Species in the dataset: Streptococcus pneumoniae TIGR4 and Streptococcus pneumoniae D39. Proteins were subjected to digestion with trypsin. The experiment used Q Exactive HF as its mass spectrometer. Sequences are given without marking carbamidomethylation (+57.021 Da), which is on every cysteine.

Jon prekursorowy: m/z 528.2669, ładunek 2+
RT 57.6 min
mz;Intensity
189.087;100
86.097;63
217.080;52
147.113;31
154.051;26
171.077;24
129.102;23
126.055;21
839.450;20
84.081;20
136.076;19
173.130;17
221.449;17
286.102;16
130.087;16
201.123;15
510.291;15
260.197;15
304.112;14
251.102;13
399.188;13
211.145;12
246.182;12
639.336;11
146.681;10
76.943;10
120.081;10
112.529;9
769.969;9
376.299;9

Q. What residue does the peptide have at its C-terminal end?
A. It is lysine (K).

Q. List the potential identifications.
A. SESLESYIK
Chance of being right: 99%

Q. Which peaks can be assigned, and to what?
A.
84.081 imm. K-NH3
86.097 imm. L/I
129.102 y1-H2O
130.087 y1-NH3
136.076 imm. Y
147.113 y1
189.087 a2
201.123 int SL
217.080 b2
251.102 int SY
260.197 y2
286.102 b3-H2O
304.112 b3
399.188 b4-H2O
510.291 y4
639.336 y5
839.450 y7

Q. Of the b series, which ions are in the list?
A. b2 and b3.